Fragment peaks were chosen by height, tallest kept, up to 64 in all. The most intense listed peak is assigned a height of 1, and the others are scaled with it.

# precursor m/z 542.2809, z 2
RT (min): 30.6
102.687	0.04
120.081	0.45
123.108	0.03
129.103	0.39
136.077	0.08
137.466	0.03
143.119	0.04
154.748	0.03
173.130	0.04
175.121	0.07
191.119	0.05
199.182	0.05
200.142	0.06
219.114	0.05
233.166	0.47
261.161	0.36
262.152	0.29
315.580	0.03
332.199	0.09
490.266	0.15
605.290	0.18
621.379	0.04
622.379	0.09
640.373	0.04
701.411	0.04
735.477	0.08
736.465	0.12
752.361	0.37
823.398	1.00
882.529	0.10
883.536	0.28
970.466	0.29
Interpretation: IFAFDIDSR, probability 99%
Modifications: none; Matched intensity: 70%; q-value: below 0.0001; Protein match: Alcohol dehydrogenase GroES-like domain protein (DEACI_1568, A0A8S0Y2J9); Taxon: Acididesulfobacillus acetoxydans; Measured neutral mass: 1082.547 Da; Order taken from the database: I6-D7
Fragment assignments:
102.687	0.04 [none]
120.081	0.45 [immonium F]
123.108	0.03 [none]
129.103	0.39 [none]
136.077	0.08 [none]
137.466	0.03 [none]
143.119	0.04 [none]
154.748	0.03 [none]
173.130	0.04 [none]
175.121	0.07 [y1+]
191.119	0.05 [internal FA-CO]
199.182	0.05 [none]
200.142	0.06 [none]
219.114	0.05 [internal FA]
233.166	0.47 [a2+]
261.161	0.36 [b2+]
262.152	0.29 [y2+]
315.580	0.03 [none]
332.199	0.09 [b3+]
490.266	0.15 [y4+]
605.290	0.18 [y5+]
621.379	0.04 [none]
622.379	0.09 [none]
640.373	0.04 [none]
701.411	0.04 [none]
735.477	0.08 [none]
736.465	0.12 [none]
752.361	0.37 [y6+]
823.398	1.00 [y7+]
882.529	0.10 [none]
883.536	0.28 [none]
970.466	0.29 [y8+]

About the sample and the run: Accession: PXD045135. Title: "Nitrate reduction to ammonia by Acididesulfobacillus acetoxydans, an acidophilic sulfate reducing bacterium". The sample is from Acididesulfobacillus acetoxydans. Conditions of this sample: strain: DSM 29876; material: cells; medium: anoxic basal medium with glycerol and yeast extract; time: mid-exponential phase; treatment: nitrate as electron acceptor (20 mM nitrate). Proteins were cut into peptides with trypsin. How were the spectra acquired? On Orbitrap Exploris 480, using HCD.